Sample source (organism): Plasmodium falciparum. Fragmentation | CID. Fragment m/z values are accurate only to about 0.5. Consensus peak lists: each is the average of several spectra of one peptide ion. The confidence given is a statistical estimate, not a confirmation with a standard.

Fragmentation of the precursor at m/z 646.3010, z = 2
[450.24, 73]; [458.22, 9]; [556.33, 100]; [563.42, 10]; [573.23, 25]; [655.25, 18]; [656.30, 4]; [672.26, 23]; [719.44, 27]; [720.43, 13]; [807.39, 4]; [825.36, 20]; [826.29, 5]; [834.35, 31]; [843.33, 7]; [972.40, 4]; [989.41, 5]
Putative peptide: VDNEDVGIM[Oxidation]QR
Est. probability: 99%
Next best: none
Chemical formula: C51H86N16O21S | Calculated monoisotopic mass: 1290.5874 Da | Bonds covered: 6 of 10 | Protein's organism: Plasmodium falciparum
Assigned peaks:
450.24  y3
458.22  b4
563.42  y4
573.23  b5
655.25  b6-NH3
656.30  b6-NH3 iso1
672.26  b6
719.44  y6
720.43  y6 iso1
825.36  b8-NH3
826.29  b8-NH3 iso1
834.35  y7
972.40  b9-NH3
989.41  b9